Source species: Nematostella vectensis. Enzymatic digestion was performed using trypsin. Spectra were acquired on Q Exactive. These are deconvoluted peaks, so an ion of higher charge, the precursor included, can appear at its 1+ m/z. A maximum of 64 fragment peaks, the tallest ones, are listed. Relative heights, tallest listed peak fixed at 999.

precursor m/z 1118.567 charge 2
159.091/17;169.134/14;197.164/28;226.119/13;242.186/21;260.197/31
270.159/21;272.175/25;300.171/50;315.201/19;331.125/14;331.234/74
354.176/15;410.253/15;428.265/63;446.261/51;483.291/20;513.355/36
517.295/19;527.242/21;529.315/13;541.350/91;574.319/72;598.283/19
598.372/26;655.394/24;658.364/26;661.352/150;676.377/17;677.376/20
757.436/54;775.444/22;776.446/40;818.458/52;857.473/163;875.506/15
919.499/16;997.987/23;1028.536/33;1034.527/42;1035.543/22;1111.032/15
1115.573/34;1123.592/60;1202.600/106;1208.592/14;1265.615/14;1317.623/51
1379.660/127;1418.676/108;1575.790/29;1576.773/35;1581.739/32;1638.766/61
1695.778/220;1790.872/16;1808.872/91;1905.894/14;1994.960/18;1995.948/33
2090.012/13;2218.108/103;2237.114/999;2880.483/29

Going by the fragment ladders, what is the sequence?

The precursor m/z of 1118.567 at charge 2+ translates to a neutral mass of 2235.119 Da.

y ions in order from the C-terminus, measured from water plus a proton (19.018):
y2 260.197: +241.179 = a gap that fits K + L/I (order open)
y3 331.234: +71.037 = A
y4 446.261: +115.027 = D
y5 517.295: +71.034 = A
y6 574.319: +57.024 = G
y7 661.352: +87.033 = S
y9 857.473: +196.121 = a gap that fits P + V (order open)
y11 1028.536: +171.063 = a gap that fits G + N (order open)
y12 1115.573: +87.037 = S
y13 1202.600: +87.027 = S
y14 1317.623: +115.023 = D
y15 1418.676: +101.053 = T
y16 1581.739: +163.063 = Y
y17 1638.766: +57.027 = G
y18 1695.778: +57.012 = G
y19 1808.872: +113.094 = L/I
y20 1994.960: +186.088 = W
Delta mass, final y ion to intact peptide (MH+): 241.17 = a gap that fits K + L/I (order open)

The b series goes from the N-terminus, and its starting value is a proton (1.007):
b2 242.186: +241.179 = a gap that fits K + L/I (order open)
b3 428.265: +186.079 = W
b4 541.350: +113.085 = L/I
b5 598.372: +57.022 = G
b6 655.394: +57.022 = G
b7 818.458: +163.064 = Y
b8 919.499: +101.041 = T
b9 1034.527: +115.028 = D
b11 1208.592: +174.065 = maybe S + S
b12 1265.615: +57.023 = G
b13 1379.660: +114.045 = N
b15 1575.790: +196.130 = a gap that fits P + V (order open)
b? 1790.872: +215.082 = a gap that fits N + T, or Q + S (order open)
b? 1905.894: +115.022 = D
b? 2090.012: +184.118 = a gap that fits A + L/I (order open)
Whole peptide (MH+, less water) minus the last b ion: 128.10 = K

Given the precursor mass, the b ion at 2090.012 and the y ion at 260.197 break bonds that are 113.08 apart: L/I

From these steps alone: <gap 241.179>WLGGYTDSSGN<gap 196.130>SGADALK. Mass does not tell L from I, so L stands for either.

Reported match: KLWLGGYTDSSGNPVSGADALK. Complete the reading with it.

KL weighs 241.179, for the gap of 241.179.
PV weighs 196.121, for the gap of 196.130.
Peptide mass: 2235.117 Da (calculated).

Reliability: very high
Peak labels:
* 1695.778 = y18
* 857.473 = y9
* 661.352 = y7
* 1379.660 = b13
* 1418.676 = y15
* 1202.600 = y13
* 1808.872 = y19
* 541.350 = b4
* 331.234 = y3
* 574.319 = y6
* 428.265 = b3
* 1638.766 = y17
* 818.458 = b7
* 1317.623 = y14
* 446.261 = y4
* 300.171 = internal-LW
* 1034.527 = b9
* 513.355 = a4
* 1115.573 = y12
* 1028.536 = y11
* 1995.948 = y20+i
* 1581.739 = y16
* 260.197 = y2
* 1575.790 = b15
* 598.372 = b5
* 272.175 = internal-LW-28
* 655.394 = b6
* 997.987 = y20^2
* 242.186 = b2
* 527.242 = internal-PVSGAD
* 517.295 = y5
* 1994.960 = y20
* 159.091 = imm. W
* 919.499 = b8
* 1790.872 = b18
* 410.253 = b3-18
* 1265.615 = b12
* 331.125 = internal-SGAD
* 1208.592 = b11
* 1905.894 = b19
* 2090.012 = b21